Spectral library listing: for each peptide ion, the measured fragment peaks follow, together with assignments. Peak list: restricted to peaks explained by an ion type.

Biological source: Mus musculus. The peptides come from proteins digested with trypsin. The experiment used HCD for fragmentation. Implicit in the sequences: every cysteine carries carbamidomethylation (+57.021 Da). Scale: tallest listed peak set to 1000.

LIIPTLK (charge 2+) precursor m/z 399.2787
(199.181 1000) "a2"
(458.297 663) "y4"
(227.176 311) "b2"
(571.382 300) "y5"
(260.197 261) "y2"
(294.181 215) "int(IPT-H2O)"
(181.097 200) "int(PT-H2O)"
(147.113 173) "y1"
(312.192 157) "int(IPT)"
(129.102 156) "y1-H2O"
(440.287 135) "y4-H2O"
(199.108 132) "int(PT)"
(361.244 125) "y3"
(211.144 69) "int(IP)"
(553.371 69) "y5-H2O"
(171.113 56) "int(PT-CO)"
(183.149 56) "int(IP-CO)"
(130.087 56) "y1-NH3"
(343.234 55) "y3-H2O"
(425.276 53) "int(IIPT)"
(187.144 50) "int(TL-CO)"
(242.186 49) "y2-H2O"
(684.467 40) "y6"
(229.652 23) "y4++"
(215.139 22) "int(TL)"
(197.129 14) "int(TL-H2O)"
Certainty: 98%

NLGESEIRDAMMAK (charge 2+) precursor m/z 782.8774
(200.140 1000) "a2"
(147.113 519) "y1"
(129.102 473) "y1-H2O"
(228.134 469) "b2"
(130.086 409) "y1-NH3"
(218.150 365) "y2"
(1337.618 311) "y12"
(104.053 236) "immonium M"
(1014.482 148) "b9"
(349.191 140) "y3"
(1319.607 135) "y12-H2O"
(1151.547 128) "y10"
(1216.561 124) "b11"
(935.474 72) "y8"
(211.108 71) "b2-NH3"
(576.281 55) "y10++"
(1188.570 48) "a11"
(268.129 48) "b3-NH3"
(1198.566 43) "b11-H2O"
(774.364 43) "precursor-NH3++"
(1418.636 40) "b13"
(285.156 38) "b3"
(101.108 36) "immonium K"
(102.055 35) "immonium E"
Certainty: 99%

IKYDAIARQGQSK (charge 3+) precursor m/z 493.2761
(129.102 1000) "y1-H2O"
(136.076 203) "immonium Y"
(618.820 141) "y11++"
(774.422 134) "y7"
(147.113 109) "y1"
(350.134 104) "int(YDA)"
(479.775 97) "y9++"
(130.086 85) "y1-NH3"
(958.543 82) "y9"
(234.145 77) "y2"
(537.289 75) "y10++"
(1073.572 66) "y10"
(887.506 53) "y8"
(757.395 41) "y7-NH3"
(682.868 37) "y12++"
(703.385 33) "y6"
(444.257 27) "y8++"
(216.134 26) "y2-H2O"
(242.186 25) "b2"
(610.310 25) "y11-NH3++"
(1236.635 23) "y11"
(419.225 20) "y4"
(101.108 20) "immonium K"
(1056.548 17) "y10-NH3"
(941.518 17) "y9-NH3"
(101.071 15) "immonium Q"
(870.481 15) "y8-NH3"
(609.814 14) "y11-H2O++"
(686.357 14) "y6-NH3"
(756.411 14) "y7-H2O"
(547.283 13) "y5"
(387.714 12) "y7++"
(455.581 12) "y12+++"
(528.778 12) "y10-NH3++"
(225.160 11) "b2-NH3"
(345.177 11) "y3-NH3"
(300.155 10) "int(DAI)"
(530.255 10) "y5-NH3"
(412.266 10) "int(AIAR)"
(407.192 10) "int(KYD)"
Certainty: 99%

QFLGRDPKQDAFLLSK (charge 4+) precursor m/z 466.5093
(120.081 1000) "immonium F"
(129.102 649) "y1-H2O"
(234.145 519) "y2"
(700.340 361) "b6-NH3"
(147.113 327) "y1"
(226.155 307) "int(PK)"
(347.228 265) "y3"
(130.086 232) "y1-NH3"
(350.182 210) "b6-H2O++"
(460.312 151) "y4"
(216.134 140) "y2-H2O"
(101.071 130) "a1"
(442.240 121) "int(LGRD)"
(329.156 114) "int(GRD)"
(814.420 109) "b7"
(233.164 87) "int(FL-CO)"
(199.180 85) "int(LL-CO)"
(660.411 75) "y6-H2O"
(469.240 74) "int(DPKQ)"
(258.123 69) "b2-H2O"
(227.175 67) "int(LL)"
(699.356 65) "b6-H2O"
(261.160 63) "int(FL)"
(607.382 61) "y5"
(171.113 60) "int(LG)"
(244.093 57) "int(QD)"
(183.113 56) "int(LS-H2O)"
(201.124 51) "int(LS)"
(248.139 50) "a2"
(334.139 47) "int(DAF)"
(584.791 43) "b10-NH3++"
(315.129 43) "int(QDA)"
(143.118 42) "int(LG-CO)"
(159.076 36) "int(DA-CO)"
(191.118 33) "int(AF-CO)"
(585.313 33) "b5-NH3"
(354.213 32) "int(PKQ)"
(372.191 31) "b3-NH3"
(925.480 30) "b8-NH3"
(332.197 29) "int(AFL)"
(187.071 29) "int(DA)"
(173.128 29) "int(LS-CO)"
(101.108 28) "immonium K"
(540.278 28) "int(PKQDA)"
(447.224 27) "int(DAFL)"
(329.218 27) "y3-H2O"
(687.346 26) "int(PKQDAF)"
(793.443 26) "y7"
(462.756 26) "b8-H2O++"
(219.113 26) "int(AF)"
(217.118 25) "y2-NH3"
(398.708 25) "b7-H2O++"
(921.504 24) "y8"
Certainty: 99%